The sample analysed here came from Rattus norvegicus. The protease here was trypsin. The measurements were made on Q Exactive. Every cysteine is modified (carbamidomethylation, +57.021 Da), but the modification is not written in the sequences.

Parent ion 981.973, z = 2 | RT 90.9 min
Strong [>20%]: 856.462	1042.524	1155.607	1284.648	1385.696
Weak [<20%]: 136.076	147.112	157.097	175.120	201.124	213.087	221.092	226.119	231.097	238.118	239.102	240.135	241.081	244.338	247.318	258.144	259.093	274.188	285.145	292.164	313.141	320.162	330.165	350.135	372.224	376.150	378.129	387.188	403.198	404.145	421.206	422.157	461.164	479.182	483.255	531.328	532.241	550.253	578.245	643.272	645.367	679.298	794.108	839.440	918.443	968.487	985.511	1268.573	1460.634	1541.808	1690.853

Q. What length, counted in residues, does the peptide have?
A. The peptide is 18 residues long.

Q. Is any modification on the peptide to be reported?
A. Modifications to report: none.

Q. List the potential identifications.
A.
1. EEYGVTELGEPNNSAVVR (confidence 99%)

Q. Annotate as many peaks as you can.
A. 175.120 -> y1, 274.188 -> y2, 531.328 -> y5, 645.367 -> y6, 856.462 -> y8, 985.511 -> y9, 1042.524 -> y10, 1155.607 -> y11, 1284.648 -> y12, 1385.696 -> y13, 1541.808 -> y15, 259.093 -> b2, 422.157 -> b3, 479.182 -> b4, 578.245 -> b5, 679.298 -> b6, 839.440 -> y8-NH3, 968.487 -> y9-NH3, 241.081 -> b2-H2O, 404.145 -> b3-H2O, 461.164 -> b4-H2O, 231.097 -> a2, 550.253 -> a5, 157.097 -> GV internal, 201.124 -> VT internal, 221.092 -> YG internal, 240.135 -> GVT-H2O internal, 258.144 -> GVT internal, 320.162 -> YGV internal, 330.165 -> VTE internal, 350.135 -> EYG internal, 387.188 -> GVTE internal, 421.206 -> YGVT internal, 136.076 -> immonium Y